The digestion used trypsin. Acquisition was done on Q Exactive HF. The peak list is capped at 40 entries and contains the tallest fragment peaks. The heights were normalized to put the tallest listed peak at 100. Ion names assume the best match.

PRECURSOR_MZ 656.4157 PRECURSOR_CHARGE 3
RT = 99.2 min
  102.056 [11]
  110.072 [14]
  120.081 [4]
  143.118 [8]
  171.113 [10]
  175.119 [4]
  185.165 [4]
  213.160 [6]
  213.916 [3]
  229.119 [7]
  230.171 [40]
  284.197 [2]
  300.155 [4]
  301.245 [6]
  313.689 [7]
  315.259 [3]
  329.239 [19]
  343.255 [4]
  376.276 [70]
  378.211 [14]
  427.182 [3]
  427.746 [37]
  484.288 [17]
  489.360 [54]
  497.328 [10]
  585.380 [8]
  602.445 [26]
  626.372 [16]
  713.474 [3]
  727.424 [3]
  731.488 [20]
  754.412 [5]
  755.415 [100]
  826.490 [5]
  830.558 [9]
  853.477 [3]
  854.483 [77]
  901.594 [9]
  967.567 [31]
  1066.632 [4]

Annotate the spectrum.
376.276 (y1 +K[TMT6plex]), 489.360 (y2 +L), 602.445 (y3 +L), 731.488 (y4 +E), 830.558 (y5 +V), 901.594 (y6 +A), 329.239 (b1 +[TMT6plex]-V), 497.328 (b3 +PA), 626.372 (b4 +E), 755.415 (b5 +E), 854.483 (b6 +V), 967.567 (b7 +L), 1066.632 (b8 +V), 713.474 (y4-18), 301.245 (a1), 727.424 (a5), 826.490 (a6), 143.118 (internal VA-28), 171.113 (internal VA), 185.165 (internal VL-28), 213.160 (internal VL), 229.119 (internal EV), 284.197 (internal LVA), 300.155 (internal AVE), 427.182 (internal PAEE), 102.056 (E immonium), 230.171 (intact tag)

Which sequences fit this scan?
[TMT6plex]-VPAEEVLVAVELLK[TMT6plex]
Estimated confidence: confident
Other contenders: -